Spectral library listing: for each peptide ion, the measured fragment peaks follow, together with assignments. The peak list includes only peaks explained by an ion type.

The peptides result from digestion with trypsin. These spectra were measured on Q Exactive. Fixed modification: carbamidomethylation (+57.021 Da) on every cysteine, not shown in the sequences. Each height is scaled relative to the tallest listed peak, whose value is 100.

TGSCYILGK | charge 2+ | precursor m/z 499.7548
[
129.103|53 <y1-H2O+>
130.087|24 <y1-NH3+>
133.043|22 <imm(C(cam))>
136.076|32 <imm(Y)>
147.113|31 <y1+>
159.077|59 <b2+>
186.124|22 <y2-H2O+>
204.135|100 <y2+>
287.081|10 <GSC-H2O internal>
305.091|10 <GSC internal>
317.219|75 <y3+>
411.134|26 <SCY internal>
430.304|24 <y4+>
437.187|20 <CYI internal>
593.366|21 <y5+>
753.399|15 <y6+>
897.448|10 <y8+>
]
Estimated confidence: near certain

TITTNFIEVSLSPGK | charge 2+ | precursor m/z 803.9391
[
120.081|9 <imm(F)>
129.103|14 <y1-H2O+>
130.086|6 <y1-NH3+>
147.113|9 <y1+>
173.128|4 <SL-CO internal>
185.093|12 <SP internal>
187.144|100 <a2+>
197.128|4 <b2-H2O+>
201.124|6 <SL internal>
204.135|12 <y2+>
215.139|29 <b2+>
216.099|3 <TN internal>
262.118|4 <NF internal>
283.177|4 <y3-H2O+>
298.175|4 <b3-H2O+>
301.188|64 <y3+>
388.221|28 <y4+>
464.219|5 <TTNF internal>
588.334|8 <y6+>
816.449|9 <y8+>
]
Estimated confidence: near certain